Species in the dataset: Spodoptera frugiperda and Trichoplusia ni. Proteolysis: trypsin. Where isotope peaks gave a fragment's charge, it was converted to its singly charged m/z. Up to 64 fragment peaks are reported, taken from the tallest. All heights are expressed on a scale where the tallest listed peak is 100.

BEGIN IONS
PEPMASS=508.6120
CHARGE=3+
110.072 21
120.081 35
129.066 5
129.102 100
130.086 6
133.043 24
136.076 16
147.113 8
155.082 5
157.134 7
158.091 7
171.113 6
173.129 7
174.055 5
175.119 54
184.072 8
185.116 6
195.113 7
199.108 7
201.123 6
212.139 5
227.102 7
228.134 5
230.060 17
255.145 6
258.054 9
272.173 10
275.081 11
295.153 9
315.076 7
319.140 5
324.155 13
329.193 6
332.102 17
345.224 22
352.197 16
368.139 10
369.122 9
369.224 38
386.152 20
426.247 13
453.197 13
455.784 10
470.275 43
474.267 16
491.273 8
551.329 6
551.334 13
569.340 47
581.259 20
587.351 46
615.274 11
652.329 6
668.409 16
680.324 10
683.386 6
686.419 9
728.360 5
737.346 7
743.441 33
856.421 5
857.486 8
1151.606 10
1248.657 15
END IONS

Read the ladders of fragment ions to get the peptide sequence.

At charge 3+, a precursor m/z of 508.6120 gives a neutral mass of 1522.814 Da.

Reading from the C-terminal end, the y series starts at water plus a proton (19.018):
y1 175.119: +156.101 = R
y2 272.173: +97.054 = P
y3 369.224: +97.051 = P
y5 569.340: +200.116 = a gap, perhaps L/I + S, or T + V
y6 668.409: +99.069 = V
y? 1151.606: +483.197 = a gap (residues unknown)
y? 1248.657: +97.051 = P
End of the y ladder to MH+: 275.16 = a gap, perhaps F + K

b series, N-terminal residue first, counted from a proton (1.007):
b? 470.275: +469.268 = a gap (residues unknown)
b? 728.360: +258.085 = tentatively E + E
b? 856.421: +128.061 = Q

Given the precursor mass, the b ion at 470.275 and the y ion at 1151.606 break bonds that are 97.05 apart: P

From these steps alone: [gap 275.16]PP[gap 258.085]QV[gap 200.116]PPR.

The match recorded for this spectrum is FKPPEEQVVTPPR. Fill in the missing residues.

FK accounts for the 275.16 gap (calc. 275.163).
EE accounts for the 258.085 gap (calc. 258.085).
VT accounts for the 200.116 gap (calc. 200.116).
Total: 1522.814 Da calculated, 1522.814 Da from the precursor.

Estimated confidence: almost certain, 99%
Matched peaks: 120.081 = imm(F); 158.091 = y1-NH3; 175.119 = y1; 185.116 = y3 2+; 255.145 = y2-NH3; 272.173 = y2; 324.155 = internal PPE; 345.224 = a3; 352.197 = y3-NH3; 369.224 = y3; 453.197 = internal PPEE; 470.275 = b4; 551.329 = y5-H2O; 569.340 = y5; 581.259 = internal PPEEQ; 668.409 = y6; 680.324 = internal PPEEQV; 728.360 = b6; 856.421 = b7; 1151.606 = y10; 1248.657 = y11